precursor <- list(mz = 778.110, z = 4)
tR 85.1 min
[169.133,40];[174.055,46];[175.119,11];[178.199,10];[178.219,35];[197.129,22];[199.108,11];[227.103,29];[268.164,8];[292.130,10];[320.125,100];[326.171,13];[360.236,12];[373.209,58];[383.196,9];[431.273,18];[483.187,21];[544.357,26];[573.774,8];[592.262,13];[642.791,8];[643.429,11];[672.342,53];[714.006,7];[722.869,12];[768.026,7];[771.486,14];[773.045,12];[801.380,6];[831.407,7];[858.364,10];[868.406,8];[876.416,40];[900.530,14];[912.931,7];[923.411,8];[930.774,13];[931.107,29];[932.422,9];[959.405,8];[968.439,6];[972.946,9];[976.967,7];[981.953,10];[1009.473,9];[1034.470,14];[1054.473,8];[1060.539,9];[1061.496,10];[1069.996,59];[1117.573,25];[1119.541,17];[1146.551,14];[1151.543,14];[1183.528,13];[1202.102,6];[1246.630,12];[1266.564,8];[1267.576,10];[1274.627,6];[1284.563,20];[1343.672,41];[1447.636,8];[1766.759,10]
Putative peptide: TW(+31.99)YPEVPRC(+57.02)EWETPEGC(+57.02)EQVLAGKR [good]
PTMs: dioxidation on W2, carbamidomethylation on C9 and carbamidomethylation on C17
Elemental formula: C135H201N37O44S2
Matched intensity: 56%
Bond coverage: 15 of 24
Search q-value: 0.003
Precursor neutral mass: 3108.411 Da
Annotation: 169.133: int(VP-CO), 175.119: y1, 197.129: int(VP), 199.108: int(TP), 227.103: int(PE), 292.130: a2, 320.125: b2, 326.171: int(PEV), 360.236: y3, 431.273: y4, 483.187: b3, 544.357: y5, 643.429: y6, 672.342: y12²⁺, 722.869: y13²⁺, 768.026: y19³⁺, 771.486: y7, 876.416: y22³⁺, 900.530: y8, 923.411: b14-H2O²⁺, 930.774: y23³⁺, 931.107: y23³⁺ M+1, 932.422: b14²⁺, 1061.496: b8, 1117.573: y10, 1151.543: y19²⁺, 1246.630: y11, 1343.672: y12, 1766.759: b13

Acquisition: Source organism: Macaca mulatta. Experimental condition: material: depleted plasma; health: cortical injury of primary motor cortex; time: 14 days after injury (before second infusion). The proteins had been digested by trypsin. For these measurements the instrument was Orbitrap Fusion Lumos and fragmentation was done by HCD.